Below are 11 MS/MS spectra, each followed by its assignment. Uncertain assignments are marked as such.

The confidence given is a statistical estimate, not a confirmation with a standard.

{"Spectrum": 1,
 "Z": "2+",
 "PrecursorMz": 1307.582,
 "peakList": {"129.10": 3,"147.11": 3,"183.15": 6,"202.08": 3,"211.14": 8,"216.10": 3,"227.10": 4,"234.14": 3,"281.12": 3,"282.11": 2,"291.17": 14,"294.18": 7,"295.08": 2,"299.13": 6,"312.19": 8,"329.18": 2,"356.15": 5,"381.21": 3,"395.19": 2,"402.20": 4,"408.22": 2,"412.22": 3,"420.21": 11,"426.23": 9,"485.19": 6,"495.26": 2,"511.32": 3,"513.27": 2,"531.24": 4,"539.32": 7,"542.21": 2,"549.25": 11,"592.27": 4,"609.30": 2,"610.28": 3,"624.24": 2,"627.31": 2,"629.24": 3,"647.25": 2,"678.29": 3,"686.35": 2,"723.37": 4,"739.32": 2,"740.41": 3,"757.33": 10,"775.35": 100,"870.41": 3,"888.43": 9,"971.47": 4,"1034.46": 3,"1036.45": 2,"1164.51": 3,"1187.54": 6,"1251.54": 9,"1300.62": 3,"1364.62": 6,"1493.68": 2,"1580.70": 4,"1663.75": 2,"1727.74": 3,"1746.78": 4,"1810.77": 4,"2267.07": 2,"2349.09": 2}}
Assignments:
* 147.11 = y1 +K
* 234.14 = y2 +S
* 291.17 = y3 +G
* 420.21 = y4 +E
* 549.25 = y5 +E
* 775.35 = y7 +PE
* 888.43 = y8 +I
* 1164.51 = y10 +EM[Oxidation]
* 1251.54 = y11 +S
* 1364.62 = y12 +L
* 1580.70 = y14 +SE
* 202.08 = b2 +NS
* 299.13 = b3 +P
* 412.22 = b4 +L
* 627.31 = b6 +TN
* 1034.46 = b9 +IMM[Dioxidation]
* 129.10 = y1-H2O
* 402.20 = y4-H2O
* 531.24 = y5-H2O
* 757.33 = y7-H2O
* 971.47 = y9-CH4SO
* 1187.54 = y11-CH4SO
* 1300.62 = y12-CH4SO
* 1810.77 = y16-CH4SO
* 2349.09 = y21-CH4SO
* 281.12 = b3-H2O
* 282.11 = b3-NH3
* 395.19 = b4-NH3
* 495.26 = b5-H2O
* 609.30 = b6-H2O
* 610.28 = b6-NH3
* 723.37 = b7-NH3
* 183.15 = PL-CO internal
* 211.14 = PL internal
* 216.10 = TN internal
* 227.10 = PE internal
* 294.18 = PLT-H2O internal
* 295.08 = MM[Dioxidation] internal
* 312.19 = PLT internal
* 329.18 = LTN internal
* 356.15 = PEE internal
* 426.23 = PLTN internal
* 485.19 = PEEE internal
* 539.32 = PLTNI internal
* 542.21 = PEEEG internal
* 629.24 = PEEEGS internal
Assignment: NSPLTNIMM[Dioxidation]SELSEM[Oxidation]IPEEEGSK
Assignment confidence: 0.50
Other candidates: NSPLTNIM[Dioxidation]MSELSEM[Oxidation]IPEEEGSK (0.40)
Too few site-determining ions to place the modification firmly.

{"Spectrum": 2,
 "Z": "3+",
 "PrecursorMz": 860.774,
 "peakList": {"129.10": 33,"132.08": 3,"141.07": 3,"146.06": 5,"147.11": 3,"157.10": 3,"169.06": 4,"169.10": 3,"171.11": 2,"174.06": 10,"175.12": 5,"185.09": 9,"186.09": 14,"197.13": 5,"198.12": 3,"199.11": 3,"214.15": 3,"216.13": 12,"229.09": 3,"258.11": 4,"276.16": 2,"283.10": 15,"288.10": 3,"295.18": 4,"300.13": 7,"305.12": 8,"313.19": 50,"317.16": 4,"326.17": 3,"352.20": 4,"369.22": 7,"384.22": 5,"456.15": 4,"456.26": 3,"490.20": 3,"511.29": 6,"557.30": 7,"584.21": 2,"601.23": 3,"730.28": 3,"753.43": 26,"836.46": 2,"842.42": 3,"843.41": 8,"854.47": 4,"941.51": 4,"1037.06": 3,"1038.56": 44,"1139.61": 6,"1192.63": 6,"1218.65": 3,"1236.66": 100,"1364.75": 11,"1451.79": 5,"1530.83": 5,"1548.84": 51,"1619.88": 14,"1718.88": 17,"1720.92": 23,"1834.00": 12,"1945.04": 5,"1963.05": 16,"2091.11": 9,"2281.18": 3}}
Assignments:
* 175.12 = y1 +R
* 369.22 = y3 +PP
* 456.26 = y4 +S
* 557.30 = y5 +T
* 753.43 = y7 +PV
* 854.47 = y8 +T
* 941.51 = y9 +S
* 1038.56 = y10 +P
* 1139.61 = y11 +T
* 1236.66 = y12 +P
* 1364.75 = y13 +K
* 1451.79 = y14 +S
* 1548.84 = y15 +P
* 1619.88 = y16 +A
* 1720.92 = y17 +T
* 1834.00 = y18 +I
* 1963.05 = y19 +E
* 2091.11 = y20 +Q
* 2281.18 = y21 +W[Trp->Kynurenin]
* 186.09 = b2 +AN
* 300.13 = b3 +N
* 490.20 = b4 +W[Trp->Kynurenin]
* 352.20 = y3-NH3
* 836.46 = y8-H2O
* 1218.65 = y12-H2O
* 1530.83 = y15-H2O
* 1945.04 = y19-H2O
* 1037.06 = y20-H2O 2+
* 169.06 = b2-NH3
* 283.10 = b3-NH3
* 601.23 = b5-NH3
* 730.28 = b6-NH3
* 157.10 = PS-CO internal
* 169.10 = AP internal
* 171.11 = PT-CO internal
* 185.09 = PS internal
* 197.13 = PV internal
* 198.12 = SK-H2O internal
* 199.11 = PT internal
* 216.13 = SK internal
* 229.09 = NN internal
* 258.11 = QE internal
* 295.18 = PSK-H2O internal
* 305.12 = NW[Trp->Kynurenin] internal
* 313.19 = PSK internal
* 384.22 = APSK internal
* 511.29 = PSKPT internal
Assignment: ANNW[Trp->Kynurenin]QEITAPSKPTPSTPVTSPPR
Assignment confidence: 0.90
Modifications: oxidation to kynurenine on W4 | Calculated mass: 2579.2980 Da | Cleavages seen: 20 of 23 | Residues whose order the peaks leave open: A1-N2, P18-V19

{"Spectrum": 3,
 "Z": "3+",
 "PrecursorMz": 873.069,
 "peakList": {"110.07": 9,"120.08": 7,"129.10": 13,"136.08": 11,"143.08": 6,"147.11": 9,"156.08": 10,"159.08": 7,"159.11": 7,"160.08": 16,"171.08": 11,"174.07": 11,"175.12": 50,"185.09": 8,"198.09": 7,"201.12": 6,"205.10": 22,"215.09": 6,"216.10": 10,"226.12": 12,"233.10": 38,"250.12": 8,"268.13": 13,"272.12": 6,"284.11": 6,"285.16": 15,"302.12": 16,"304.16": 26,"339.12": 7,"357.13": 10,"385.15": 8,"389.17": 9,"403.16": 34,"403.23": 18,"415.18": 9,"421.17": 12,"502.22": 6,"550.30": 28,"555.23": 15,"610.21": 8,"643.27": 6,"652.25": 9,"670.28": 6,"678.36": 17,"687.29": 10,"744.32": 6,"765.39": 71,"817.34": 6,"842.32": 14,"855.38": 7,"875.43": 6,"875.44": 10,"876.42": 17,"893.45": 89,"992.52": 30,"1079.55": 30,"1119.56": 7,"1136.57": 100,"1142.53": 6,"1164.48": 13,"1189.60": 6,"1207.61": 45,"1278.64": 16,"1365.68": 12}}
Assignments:
* 175.12 = y1 +R
* 304.16 = y2 +E
* 403.23 = y3 +V
* 550.30 = y4 +F
* 678.36 = y5 +Q
* 765.39 = y6 +S
* 893.45 = y7 +Q
* 992.52 = y8 +V
* 1079.55 = y9 +S
* 1136.57 = y10 +G
* 1207.61 = y11 +A
* 1278.64 = y12 +A
* 1365.68 = y13 +S
* 233.10 = b2 +MT
* 421.17 = b4 +ST
* 1164.48 = b12
* 875.44 = y7-H2O
* 876.42 = y7-NH3
* 1189.60 = y11-H2O
* 215.09 = b2-H2O
* 302.12 = b3-H2O
* 403.16 = b4-H2O
* 817.34 = b8-H2O
* 205.10 = a2
* 143.08 = AA internal
* 159.08 = SA internal
* 185.09 = PS internal
* 198.09 = QS-H2O internal
* 216.10 = QS internal
* 389.17 = TESA internal
* 415.18 = PSTE internal
* 502.22 = PSTES internal
* 120.08 = Imm-F
Assignment: MTSTPSTESANGSSAAGSVQSQFVER via the M+1 peak
Assignment confidence: 0.99
Modifications: none | Calculated mass: 2615.1769 Da | Cleavages seen: 16 of 25 | Residues whose order the peaks leave open: M1-T2, S3-T4, P5-G12

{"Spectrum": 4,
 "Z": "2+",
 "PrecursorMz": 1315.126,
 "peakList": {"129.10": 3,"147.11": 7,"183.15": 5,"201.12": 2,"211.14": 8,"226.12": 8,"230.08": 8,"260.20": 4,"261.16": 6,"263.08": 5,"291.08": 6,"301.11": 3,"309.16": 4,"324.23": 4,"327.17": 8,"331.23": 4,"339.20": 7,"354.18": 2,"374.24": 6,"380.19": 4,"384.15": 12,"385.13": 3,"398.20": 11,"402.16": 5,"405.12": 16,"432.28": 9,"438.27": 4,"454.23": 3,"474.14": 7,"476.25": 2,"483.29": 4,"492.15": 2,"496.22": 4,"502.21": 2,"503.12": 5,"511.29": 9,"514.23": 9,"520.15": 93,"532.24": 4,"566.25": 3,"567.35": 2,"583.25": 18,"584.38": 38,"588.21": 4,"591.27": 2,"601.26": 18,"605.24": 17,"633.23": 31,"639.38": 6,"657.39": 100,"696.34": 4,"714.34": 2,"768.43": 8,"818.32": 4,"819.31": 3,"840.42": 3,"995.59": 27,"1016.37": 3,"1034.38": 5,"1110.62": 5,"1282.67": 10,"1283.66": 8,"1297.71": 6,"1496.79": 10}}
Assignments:
* 147.11 = y1 +K
* 260.20 = y2 +I
* 331.23 = y3 +A
* 432.28 = y4 +T
* 657.39 = y6 +PQ
* 995.59 = y9 +PLQ
* 1110.62 = y10 +D
* 1282.67 = y12 +GD
* 1496.79 = y14 +TL
* 291.08 = b2 +C[Pyro-carbamidomethyl]F
* 405.12 = b3 +N
* 520.15 = b4 +D
* 633.23 = b5 +I
* 818.32 = b7 +QG
* 1034.38 = b9 +DT
* 129.10 = y1-H2O
* 639.38 = y6-H2O
* 768.43 = y7-NH3
* 503.12 = b4-NH3
* 1016.37 = b9-H2O
* 263.08 = a2
* 492.15 = a4
* 605.24 = a5
* 183.15 = PL-CO internal
* 201.12 = TV internal
* 211.14 = PL internal
* 226.12 = QP internal
* 230.08 = ND internal
* 301.11 = QGD internal
* 309.16 = PQT-H2O internal
* 327.17 = PQT internal
* 339.20 = PLQ internal
* 354.18 = QPQ internal
* 385.13 = GDDP internal
* 398.20 = PQTA internal
* 402.16 = QGDT internal
* 454.23 = DPLQ internal
* 511.29 = PQTAI internal
Assignment: C[Pyro-carbamidomethyl]FNDIQGDTVTLGDDPLQPQTAIK
Assignment confidence: 0.75

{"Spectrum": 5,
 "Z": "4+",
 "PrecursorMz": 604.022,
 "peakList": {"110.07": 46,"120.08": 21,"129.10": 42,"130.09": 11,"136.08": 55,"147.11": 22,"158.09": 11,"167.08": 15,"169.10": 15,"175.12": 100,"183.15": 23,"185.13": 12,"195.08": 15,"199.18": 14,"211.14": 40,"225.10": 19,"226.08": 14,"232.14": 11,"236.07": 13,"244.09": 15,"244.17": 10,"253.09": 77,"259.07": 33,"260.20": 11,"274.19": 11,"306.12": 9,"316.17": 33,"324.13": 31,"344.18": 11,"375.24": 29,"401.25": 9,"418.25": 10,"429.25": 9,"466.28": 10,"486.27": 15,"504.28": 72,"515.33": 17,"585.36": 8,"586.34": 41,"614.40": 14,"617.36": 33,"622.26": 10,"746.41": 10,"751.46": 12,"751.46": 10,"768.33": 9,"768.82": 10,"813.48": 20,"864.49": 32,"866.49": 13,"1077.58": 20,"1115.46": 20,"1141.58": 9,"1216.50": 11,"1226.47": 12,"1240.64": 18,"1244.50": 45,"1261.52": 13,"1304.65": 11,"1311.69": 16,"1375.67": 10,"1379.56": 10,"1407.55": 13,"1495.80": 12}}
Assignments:
* 175.12 = y1 +R
* 274.19 = y2 +V
* 375.24 = y3 +T
* 504.28 = y4 +E
* 617.36 = y5 +L
* 746.41 = y6 +E
* 244.09 = b2 +QN[Deamidated]
* 1261.52 = b11
* 158.09 = y1-NH3
* 486.27 = y4-H2O
* 226.08 = b2-H2O
* 1115.46 = b10-NH3
* 1244.50 = b11-NH3
* 622.26 = b11-H2O 2+
* 1407.55 = b12-NH3
* 344.18 = LET internal
* 110.07 = Imm-H
* 136.08 = Imm-Y
Assignment: QN[Deamidated]GVTNHHDQEYENELETVR
Assignment confidence: 0.80
Other candidates: QNGVTN[Deamidated]HHDQEYENELETVR (0.10)
Too few site-determining ions to place the modification firmly.

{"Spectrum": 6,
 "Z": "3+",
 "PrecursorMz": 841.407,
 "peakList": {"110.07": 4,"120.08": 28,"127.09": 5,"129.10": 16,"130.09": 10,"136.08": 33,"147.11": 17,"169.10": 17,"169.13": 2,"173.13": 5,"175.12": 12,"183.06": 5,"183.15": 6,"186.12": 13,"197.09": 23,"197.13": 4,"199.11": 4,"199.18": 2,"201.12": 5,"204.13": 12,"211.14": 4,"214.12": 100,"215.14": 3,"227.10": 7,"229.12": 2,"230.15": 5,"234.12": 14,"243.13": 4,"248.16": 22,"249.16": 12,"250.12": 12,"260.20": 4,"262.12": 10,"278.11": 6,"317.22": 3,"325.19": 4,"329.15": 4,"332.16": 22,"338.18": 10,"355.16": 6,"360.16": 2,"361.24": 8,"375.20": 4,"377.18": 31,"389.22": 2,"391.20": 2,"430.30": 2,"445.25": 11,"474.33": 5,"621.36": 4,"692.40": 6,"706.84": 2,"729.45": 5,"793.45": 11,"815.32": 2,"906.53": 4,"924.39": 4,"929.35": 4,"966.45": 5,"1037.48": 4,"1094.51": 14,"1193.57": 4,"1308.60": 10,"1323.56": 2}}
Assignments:
* 147.11 = y1 +K
* 248.16 = y2 +T
* 361.24 = y3 +L
* 474.33 = y4 +L
* 621.36 = y5 +M[Oxidation]
* 692.40 = y6 +A
* 793.45 = y7 +T
* 906.53 = y8 +I
* 214.12 = b2 +VN
* 377.18 = b3 +Y
* 815.32 = b7
* 929.35 = b8 +N
* 129.10 = y1-H2O
* 130.09 = y1-NH3
* 230.15 = y2-H2O
* 729.45 = y7-CH4SO
* 197.09 = b2-NH3
* 360.16 = b3-NH3
* 186.12 = a2
* 197.13 = IT-H2O internal
* 199.11 = PE-CO internal
* 215.14 = IT internal
* 227.10 = PE internal
* 250.12 = NY-CO internal
* 278.11 = NY internal
* 329.15 = DNV internal
* 332.16 = FSP internal
* 355.16 = PEQ internal
* 391.20 = NYL internal
* 445.25 = AM[Oxidation]LL internal
* 120.08 = Imm-F
* 136.08 = Imm-Y
Assignment: VNYLGEDNVFSPEQITAM[Oxidation]LLTK and an aluminium ion in place of three protons (+23.958 Da), position not fixed by the fragments
Assignment confidence: 0.90

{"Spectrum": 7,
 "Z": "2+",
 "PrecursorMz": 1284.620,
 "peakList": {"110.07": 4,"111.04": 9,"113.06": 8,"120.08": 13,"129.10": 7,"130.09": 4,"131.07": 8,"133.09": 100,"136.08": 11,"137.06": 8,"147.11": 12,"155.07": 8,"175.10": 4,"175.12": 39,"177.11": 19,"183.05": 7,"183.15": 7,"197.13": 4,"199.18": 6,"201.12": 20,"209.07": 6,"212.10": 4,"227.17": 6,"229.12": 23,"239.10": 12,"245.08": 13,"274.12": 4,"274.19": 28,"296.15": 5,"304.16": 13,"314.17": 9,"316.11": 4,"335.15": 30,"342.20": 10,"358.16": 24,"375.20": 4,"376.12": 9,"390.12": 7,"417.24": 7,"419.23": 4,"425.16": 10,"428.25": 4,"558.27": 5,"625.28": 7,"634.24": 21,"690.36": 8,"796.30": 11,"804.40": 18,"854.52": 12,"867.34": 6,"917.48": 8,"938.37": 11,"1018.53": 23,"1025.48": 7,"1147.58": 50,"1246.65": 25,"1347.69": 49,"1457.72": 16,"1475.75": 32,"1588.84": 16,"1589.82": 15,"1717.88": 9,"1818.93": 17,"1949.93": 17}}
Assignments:
* 175.12 = y1 +R
* 304.16 = y2 +E
* 417.24 = y3 +I
* 690.36 = y5 +C[Carbamidomethyl]L
* 804.40 = y6 +N
* 917.48 = y7 +L
* 1018.53 = y8 +T
* 1147.58 = y9 +E
* 1246.65 = y10 +V
* 1347.69 = y11 +T
* 1475.75 = y12 +Q
* 1588.84 = y13 +L
* 1717.88 = y14 +E
* 1818.93 = y15 +T
* 227.17 = b2 +LL
* 342.20 = b3 +D
* 199.18 = a2
* 358.16 = LDE internal
* 376.12 = DEM internal
Assignment: LLDEMM[Oxidation]TELQTVETLNC[Carbamidomethyl]LIER via the M+1 peak
Assignment confidence: 0.65
Other candidates: LLDEM[Oxidation]MTELQTVETLNC[Carbamidomethyl]LIER via the M+1 peak (0.30)
Too few site-determining ions to place the modification firmly.

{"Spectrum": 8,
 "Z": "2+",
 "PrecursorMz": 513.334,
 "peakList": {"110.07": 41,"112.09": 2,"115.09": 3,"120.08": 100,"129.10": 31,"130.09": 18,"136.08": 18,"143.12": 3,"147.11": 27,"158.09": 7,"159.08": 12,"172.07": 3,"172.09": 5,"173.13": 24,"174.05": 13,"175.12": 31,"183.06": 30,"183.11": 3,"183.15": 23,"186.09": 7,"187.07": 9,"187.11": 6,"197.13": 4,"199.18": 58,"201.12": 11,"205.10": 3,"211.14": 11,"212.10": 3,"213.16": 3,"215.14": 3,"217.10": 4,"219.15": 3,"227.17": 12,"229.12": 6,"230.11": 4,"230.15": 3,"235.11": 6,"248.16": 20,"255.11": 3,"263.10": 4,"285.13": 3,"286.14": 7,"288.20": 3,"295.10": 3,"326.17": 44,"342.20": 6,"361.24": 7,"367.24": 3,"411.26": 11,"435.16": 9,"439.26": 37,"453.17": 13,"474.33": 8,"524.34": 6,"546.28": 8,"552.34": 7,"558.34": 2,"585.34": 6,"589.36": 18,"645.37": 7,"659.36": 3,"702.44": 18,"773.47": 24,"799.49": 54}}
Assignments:
* 147.11 = y1 +K
* 248.16 = y2 +T
* 361.24 = y3 +I
* 474.33 = y4 +L
* 589.36 = y5 +D
* 702.44 = y6 +L
* 799.49 = y7 +P
* 227.17 = b2 +IL
* 552.34 = b5 +PLD
* 129.10 = y1-H2O
* 130.09 = y1-NH3
* 230.15 = y2-H2O
* 199.18 = a2
* 524.34 = a5
* 326.17 = PLD internal
* 342.20 = LDL internal
* 439.26 = LPLD internal
Assignment: ILPLDLITK
Assignment confidence: 0.99
Modifications: none | Calculated mass: 1024.6532 Da | Cleavages seen: 7 of 8 | Residues whose order the peaks leave open: none

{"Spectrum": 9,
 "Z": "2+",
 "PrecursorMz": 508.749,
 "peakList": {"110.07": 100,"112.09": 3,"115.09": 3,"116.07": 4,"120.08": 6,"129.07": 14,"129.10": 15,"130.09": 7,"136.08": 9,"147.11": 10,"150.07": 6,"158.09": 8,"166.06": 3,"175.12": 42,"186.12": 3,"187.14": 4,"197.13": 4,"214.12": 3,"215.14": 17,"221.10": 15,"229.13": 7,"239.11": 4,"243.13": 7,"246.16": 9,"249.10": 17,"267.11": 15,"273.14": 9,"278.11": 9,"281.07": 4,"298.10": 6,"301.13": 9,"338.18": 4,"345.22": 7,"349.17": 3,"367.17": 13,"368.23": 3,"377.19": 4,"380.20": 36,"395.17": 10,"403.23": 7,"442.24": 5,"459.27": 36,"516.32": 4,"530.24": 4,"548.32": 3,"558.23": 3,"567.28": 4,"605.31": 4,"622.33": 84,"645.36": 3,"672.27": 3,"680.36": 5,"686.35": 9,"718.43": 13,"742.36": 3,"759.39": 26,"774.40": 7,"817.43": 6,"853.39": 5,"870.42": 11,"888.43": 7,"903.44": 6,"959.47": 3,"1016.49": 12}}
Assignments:
* 175.12 = y1 +R
* 246.16 = y2 +A
* 345.22 = y3 +V
* 459.27 = y4 +N
* 622.33 = y5 +Y
* 759.39 = y6 +H
* 380.20 = y6 2+
* 888.43 = y7 +E
* 959.47 = y8 +A
* 129.07 = b2 +GA
* 395.17 = b4 +EH
* 558.23 = b5 +Y
* 672.27 = b6 +N
* 158.09 = y1-NH3
* 229.13 = y2-NH3
* 442.24 = y4-NH3
* 605.31 = y5-NH3
* 742.36 = y6-NH3
* 870.42 = y7-H2O
* 367.17 = a4
* 530.24 = a5
* 1016.49 = precursor
* 186.12 = NV-CO internal
* 214.12 = NV internal
* 239.11 = EH-CO internal
* 249.10 = EH-H2O internal
* 267.11 = EH internal
* 273.14 = HY-CO internal
* 278.11 = YN internal
* 301.13 = HY internal
* 110.07 = Imm-H
* 112.09 = Imm-R-NH3
* 136.08 = Imm-Y
Assignment: GAEHYNVAR
Assignment confidence: 0.99
Modifications: none | Calculated mass: 1015.4835 Da | Cleavages seen: 8 of 8 | Residues whose order the peaks leave open: none

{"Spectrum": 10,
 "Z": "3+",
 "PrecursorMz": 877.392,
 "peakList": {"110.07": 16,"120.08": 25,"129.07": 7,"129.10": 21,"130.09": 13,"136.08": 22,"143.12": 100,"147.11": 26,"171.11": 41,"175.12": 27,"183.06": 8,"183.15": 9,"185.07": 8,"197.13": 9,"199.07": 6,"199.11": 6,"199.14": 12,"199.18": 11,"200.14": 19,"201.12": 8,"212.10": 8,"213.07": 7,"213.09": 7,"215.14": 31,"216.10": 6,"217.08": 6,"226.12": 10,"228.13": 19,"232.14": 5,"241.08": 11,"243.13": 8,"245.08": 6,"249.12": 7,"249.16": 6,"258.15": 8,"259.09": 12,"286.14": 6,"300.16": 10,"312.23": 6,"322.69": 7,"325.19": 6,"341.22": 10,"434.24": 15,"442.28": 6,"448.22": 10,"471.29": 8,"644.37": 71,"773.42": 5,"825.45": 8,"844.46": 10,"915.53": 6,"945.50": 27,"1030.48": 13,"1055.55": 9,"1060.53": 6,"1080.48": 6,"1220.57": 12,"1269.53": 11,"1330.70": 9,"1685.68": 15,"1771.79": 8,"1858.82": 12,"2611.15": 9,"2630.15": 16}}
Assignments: no assignments
Assignment: unidentified

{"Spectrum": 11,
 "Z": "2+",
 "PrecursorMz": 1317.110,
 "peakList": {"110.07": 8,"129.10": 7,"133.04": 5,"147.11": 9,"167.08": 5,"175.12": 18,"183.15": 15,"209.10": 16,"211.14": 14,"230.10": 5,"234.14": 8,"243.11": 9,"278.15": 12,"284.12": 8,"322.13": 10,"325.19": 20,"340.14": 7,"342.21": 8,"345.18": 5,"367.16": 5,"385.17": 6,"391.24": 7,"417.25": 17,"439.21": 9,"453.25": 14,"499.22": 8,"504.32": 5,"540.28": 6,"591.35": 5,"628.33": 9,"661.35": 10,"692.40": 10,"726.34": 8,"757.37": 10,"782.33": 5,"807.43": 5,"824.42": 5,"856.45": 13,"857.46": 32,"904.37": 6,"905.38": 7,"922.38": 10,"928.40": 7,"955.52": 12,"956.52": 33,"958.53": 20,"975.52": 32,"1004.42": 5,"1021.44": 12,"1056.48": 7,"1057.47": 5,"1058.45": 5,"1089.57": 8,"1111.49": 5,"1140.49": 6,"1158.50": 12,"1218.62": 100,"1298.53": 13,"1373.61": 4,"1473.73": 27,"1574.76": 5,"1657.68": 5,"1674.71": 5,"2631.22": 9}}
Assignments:
* 147.11 = y1 +K
* 234.14 = y2 +S
* 661.35 = y6
* 958.53 = y9 +PTV
* 209.10 = b2 +HA
* 340.14 = b3 +M
* 439.21 = b4 +V
* 824.42 = b8
* 1111.49 = b11 +GDD
* 1373.61 = b13 +VY
* 1674.71 = b16 +GED
* 129.10 = y1-H2O
* 345.18 = y3-H2O
* 322.13 = b3-H2O
* 1657.68 = b16-NH3
* 928.40 = b18-NH3 2+
* 110.07 = Imm-H
Assignment: HAMVNSALGDDVYGEDPTVNALESK via the M+1 peak
Assignment confidence: 0.90
Modifications: none | Calculated mass: 2631.2123 Da | Cleavages seen: 10 of 24 | Species: Spodoptera frugiperda | Residues whose order the peaks leave open: H1-A2, N5-L8, G9-D11, V12-Y13, G14-D16, P17-V19, N20-E23

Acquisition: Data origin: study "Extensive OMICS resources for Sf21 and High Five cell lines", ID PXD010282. The study covers Spodoptera frugiperda and Trichoplusia ni. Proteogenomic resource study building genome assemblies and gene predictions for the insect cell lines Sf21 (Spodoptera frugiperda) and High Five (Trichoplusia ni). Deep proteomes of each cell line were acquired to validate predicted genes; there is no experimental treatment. The digestion used trypsin. Fragments with a clear isotope pattern were recalculated as singly charged ions.